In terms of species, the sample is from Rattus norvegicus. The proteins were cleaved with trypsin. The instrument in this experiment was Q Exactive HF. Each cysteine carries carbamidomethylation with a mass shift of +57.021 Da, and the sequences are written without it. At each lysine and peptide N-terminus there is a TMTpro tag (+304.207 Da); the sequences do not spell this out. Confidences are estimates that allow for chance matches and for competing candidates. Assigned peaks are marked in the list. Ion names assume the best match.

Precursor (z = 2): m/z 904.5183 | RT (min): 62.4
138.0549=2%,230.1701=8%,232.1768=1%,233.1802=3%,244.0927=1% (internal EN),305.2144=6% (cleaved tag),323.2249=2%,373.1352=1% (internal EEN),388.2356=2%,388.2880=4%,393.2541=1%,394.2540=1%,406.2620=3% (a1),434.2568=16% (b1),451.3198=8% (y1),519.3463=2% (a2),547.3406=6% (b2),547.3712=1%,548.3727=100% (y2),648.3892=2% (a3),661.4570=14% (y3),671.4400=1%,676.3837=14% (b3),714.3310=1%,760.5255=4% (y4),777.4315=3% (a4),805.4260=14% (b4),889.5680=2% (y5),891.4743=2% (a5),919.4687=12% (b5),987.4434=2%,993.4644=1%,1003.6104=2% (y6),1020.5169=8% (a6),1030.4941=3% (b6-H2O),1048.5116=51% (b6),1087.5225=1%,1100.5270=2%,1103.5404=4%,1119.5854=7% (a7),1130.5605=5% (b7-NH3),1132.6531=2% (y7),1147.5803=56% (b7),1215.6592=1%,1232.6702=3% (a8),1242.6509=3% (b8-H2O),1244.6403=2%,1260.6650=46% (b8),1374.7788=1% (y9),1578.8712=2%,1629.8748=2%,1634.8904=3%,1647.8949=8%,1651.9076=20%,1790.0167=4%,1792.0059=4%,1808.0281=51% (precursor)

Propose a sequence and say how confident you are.
ELEENEVIPK
Match confidence: secure
Alternative assignments: none

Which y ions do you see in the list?
y1, y2, y3, y4, y5, y6, y7 and y9.

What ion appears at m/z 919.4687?
The ion observed at m/z 919.4687 is b5. It represents the first 5 residues (ELEEN), charge 1+.

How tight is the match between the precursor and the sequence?
The theoretical m/z is 904.5185, which gives an error of -0.2 ppm.

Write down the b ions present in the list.
b1, b2, b3, b4, b5, b6, b7 and b8.